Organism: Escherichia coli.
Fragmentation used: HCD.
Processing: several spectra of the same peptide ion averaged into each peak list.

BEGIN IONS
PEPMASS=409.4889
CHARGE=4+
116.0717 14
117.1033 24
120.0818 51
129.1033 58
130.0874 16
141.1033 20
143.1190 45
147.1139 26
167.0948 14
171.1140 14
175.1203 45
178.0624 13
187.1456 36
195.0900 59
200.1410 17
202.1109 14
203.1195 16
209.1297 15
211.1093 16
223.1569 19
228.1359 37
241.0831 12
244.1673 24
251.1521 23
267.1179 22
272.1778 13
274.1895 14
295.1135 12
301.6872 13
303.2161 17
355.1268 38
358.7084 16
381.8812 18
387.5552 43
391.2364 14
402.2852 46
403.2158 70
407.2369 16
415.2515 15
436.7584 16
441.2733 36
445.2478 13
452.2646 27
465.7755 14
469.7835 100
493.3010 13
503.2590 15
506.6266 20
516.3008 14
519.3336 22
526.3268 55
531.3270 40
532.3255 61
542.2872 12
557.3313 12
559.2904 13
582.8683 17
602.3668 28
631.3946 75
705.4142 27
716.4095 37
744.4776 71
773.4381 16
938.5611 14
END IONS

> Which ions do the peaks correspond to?
175.1203 [y1+], 200.1410 [a2+], 211.1093 [b2-NH3+], 228.1359 [b2+], 303.2161 [y2+], 407.2369 [int(GHLV)], 441.2733 [y7++], 469.7835 [y8++], 526.3268 [y9++], 532.3255 [y4+], 582.8683 [y10++], 631.3946 [y5+], 744.4776 [y6+], 938.5611 [y8+]

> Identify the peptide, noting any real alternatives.
VQENLIGHLVTQKR
Est. probability: 99%

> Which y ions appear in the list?
y1, y2, y4, y5, y6, y7, y8, y9 and y10.